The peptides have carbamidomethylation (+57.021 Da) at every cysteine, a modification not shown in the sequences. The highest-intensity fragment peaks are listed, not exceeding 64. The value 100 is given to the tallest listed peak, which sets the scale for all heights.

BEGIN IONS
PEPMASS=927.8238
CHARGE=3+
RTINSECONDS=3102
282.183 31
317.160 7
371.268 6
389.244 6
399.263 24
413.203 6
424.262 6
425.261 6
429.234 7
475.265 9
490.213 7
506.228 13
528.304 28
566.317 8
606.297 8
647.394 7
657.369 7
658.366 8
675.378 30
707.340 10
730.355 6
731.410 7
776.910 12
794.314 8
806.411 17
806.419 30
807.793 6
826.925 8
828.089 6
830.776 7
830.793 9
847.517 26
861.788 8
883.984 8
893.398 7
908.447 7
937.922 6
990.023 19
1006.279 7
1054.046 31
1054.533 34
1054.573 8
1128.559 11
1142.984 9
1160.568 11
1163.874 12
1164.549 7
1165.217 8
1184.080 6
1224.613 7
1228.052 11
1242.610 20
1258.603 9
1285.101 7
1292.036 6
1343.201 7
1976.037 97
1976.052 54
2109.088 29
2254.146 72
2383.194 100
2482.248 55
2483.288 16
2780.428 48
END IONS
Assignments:
389.244 y(3) +LEK
776.910 y(13) 2+
1976.037 y(17)
1054.046 y(18) 2+ +M
2254.146 y(19) +F
2383.194 y(20) +E
2482.248 y(21) +V
828.089 y(21) 3+
399.263 b(4)
528.304 b(5) +E
675.378 b(6) +F
806.411 b(7) +M
1128.559 b(20) 2+
282.183 b(3)-H2O
657.369 b(6)-H2O
371.268 a(4)
429.234 int(TVVE)
490.213 int(FMPN)
Best hit: VTVVEFMPNIVPVEDEEISKHLEK
Posterior probability: 0.90
Mods: none; Intensity explained: 49%; Protein's organism: Chryseobacterium nematophagum; Order not fixed by the main ion series: V1-V3, P8-V11, P12-K20, L22-K24

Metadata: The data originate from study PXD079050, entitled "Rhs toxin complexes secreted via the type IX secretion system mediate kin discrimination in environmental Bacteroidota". Sample origin: Chryseobacterium nematophagum. The sample: material: culture supernatant (secreted proteins); genotype: wild type; time: overnight culture; extract: TCA precipitation. Digestion: trypsin. Data were collected on timsTOF HT.